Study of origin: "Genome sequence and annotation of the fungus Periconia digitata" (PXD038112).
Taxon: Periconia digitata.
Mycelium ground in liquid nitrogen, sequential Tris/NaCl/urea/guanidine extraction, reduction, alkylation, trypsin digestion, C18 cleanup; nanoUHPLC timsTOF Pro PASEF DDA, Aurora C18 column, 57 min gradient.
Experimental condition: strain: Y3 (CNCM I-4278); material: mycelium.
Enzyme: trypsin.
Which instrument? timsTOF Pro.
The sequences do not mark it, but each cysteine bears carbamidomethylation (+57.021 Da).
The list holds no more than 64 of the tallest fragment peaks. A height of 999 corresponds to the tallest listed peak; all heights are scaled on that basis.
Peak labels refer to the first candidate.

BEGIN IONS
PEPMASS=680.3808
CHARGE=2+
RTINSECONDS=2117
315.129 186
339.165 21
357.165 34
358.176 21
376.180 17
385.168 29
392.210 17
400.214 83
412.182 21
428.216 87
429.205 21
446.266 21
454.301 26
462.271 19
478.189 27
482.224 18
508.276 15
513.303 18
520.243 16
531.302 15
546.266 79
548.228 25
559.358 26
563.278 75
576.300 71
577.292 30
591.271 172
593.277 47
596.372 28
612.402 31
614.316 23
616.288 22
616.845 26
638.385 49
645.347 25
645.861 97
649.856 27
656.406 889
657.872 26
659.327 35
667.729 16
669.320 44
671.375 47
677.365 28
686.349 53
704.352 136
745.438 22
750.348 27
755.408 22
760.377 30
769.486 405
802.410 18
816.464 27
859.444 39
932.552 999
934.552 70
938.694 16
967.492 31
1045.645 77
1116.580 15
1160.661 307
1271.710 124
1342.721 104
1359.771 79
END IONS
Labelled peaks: 446.266 y4; 559.358 y5 +I; 656.406 y6 +P; 769.486 y7 +L; 932.552 y8 +Y; 1045.645 y9 +I; 1160.661 y10 +D; 315.129 b3 +AQD; 428.216 b4 +I; 591.271 b5 +Y; 704.352 b6 +L; 1271.710 y11-NH3; 686.349 b6-H2O; 400.214 a4; 563.278 a5; 671.375 precursor-H2O^2
Hits:
1. AQDIYLPISALR, 99%
Mods: none
Elemental formula: C62H102N16O18
Theoretical neutral mass: 1358.7558 Da
Mass error: -6.4 ppm
Explained intensity: 70%
Bonds covered: 7 of 11
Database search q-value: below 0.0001
Source protein: Aminopeptidase (PDIGIT_LOCUS14916, A0A9W4USV9)